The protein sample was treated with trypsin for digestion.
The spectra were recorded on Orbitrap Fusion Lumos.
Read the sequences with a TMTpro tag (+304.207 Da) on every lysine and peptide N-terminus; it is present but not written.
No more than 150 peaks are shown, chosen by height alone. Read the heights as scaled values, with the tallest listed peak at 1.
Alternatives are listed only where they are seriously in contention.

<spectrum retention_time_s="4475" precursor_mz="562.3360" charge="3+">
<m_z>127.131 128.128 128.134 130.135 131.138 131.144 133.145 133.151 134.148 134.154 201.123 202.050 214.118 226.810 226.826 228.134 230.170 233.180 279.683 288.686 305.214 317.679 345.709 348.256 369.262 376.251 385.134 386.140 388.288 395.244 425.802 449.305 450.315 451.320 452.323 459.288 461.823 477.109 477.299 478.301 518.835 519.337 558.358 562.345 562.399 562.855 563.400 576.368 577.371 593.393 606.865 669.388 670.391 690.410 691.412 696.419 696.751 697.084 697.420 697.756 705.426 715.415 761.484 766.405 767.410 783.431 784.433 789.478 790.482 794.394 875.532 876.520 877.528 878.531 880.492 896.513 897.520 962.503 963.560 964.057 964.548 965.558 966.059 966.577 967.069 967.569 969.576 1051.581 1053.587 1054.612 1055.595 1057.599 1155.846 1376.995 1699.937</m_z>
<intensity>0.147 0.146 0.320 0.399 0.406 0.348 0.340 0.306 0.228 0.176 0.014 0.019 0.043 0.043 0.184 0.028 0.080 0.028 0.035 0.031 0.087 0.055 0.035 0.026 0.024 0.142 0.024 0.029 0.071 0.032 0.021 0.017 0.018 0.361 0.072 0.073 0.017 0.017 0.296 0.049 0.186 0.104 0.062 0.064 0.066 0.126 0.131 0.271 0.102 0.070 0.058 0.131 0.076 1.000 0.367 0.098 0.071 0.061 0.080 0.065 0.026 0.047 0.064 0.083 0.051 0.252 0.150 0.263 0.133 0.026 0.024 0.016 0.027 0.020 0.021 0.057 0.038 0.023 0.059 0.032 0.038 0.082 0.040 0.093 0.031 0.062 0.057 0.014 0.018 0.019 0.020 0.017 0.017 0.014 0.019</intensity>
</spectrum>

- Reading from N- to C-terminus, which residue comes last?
  It is lysine (K).

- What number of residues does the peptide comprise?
  The peptide is 9 residues long.

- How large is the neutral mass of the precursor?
  1683.986 Da. Working: subtract the proton mass 1.00728 from the m/z, then multiply by 3.

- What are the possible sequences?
  1) ATVNVLNW[+31.9898]K (90%)

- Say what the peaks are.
  127.131 -> reporter; 128.128 -> reporter; 128.134 -> reporter; 130.135 -> reporter; 131.138 -> reporter; 131.144 -> reporter; 133.145 -> reporter; 133.151 -> reporter; 134.148 -> reporter; 134.154 -> reporter; 201.123 -> int TV; 214.118 -> int VN; 228.134 -> int LN; 305.214 -> tag ion; 348.256 -> a1; 376.251 -> b1; 449.305 -> a2; 451.320 -> y1; 452.323 -> y1 iso1; 459.288 -> b2-H2O; 477.299 -> b2; 478.301 -> b2 iso1; 558.358 -> b3-H2O; 576.368 -> b3; 577.371 -> b3 iso1; 669.388 -> y2; 670.391 -> y2 iso1; 690.410 -> b4; 691.412 -> b4 iso1; 761.484 -> a5; 766.405 -> y3-NH3; 767.410 -> y3-NH3 iso1; 783.431 -> y3; 784.433 -> y3 iso1; 789.478 -> b5; 790.482 -> b5 iso1; 896.513 -> y4; 897.520 -> y4 iso1

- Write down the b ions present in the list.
  b1, b2, b3, b4 and b5.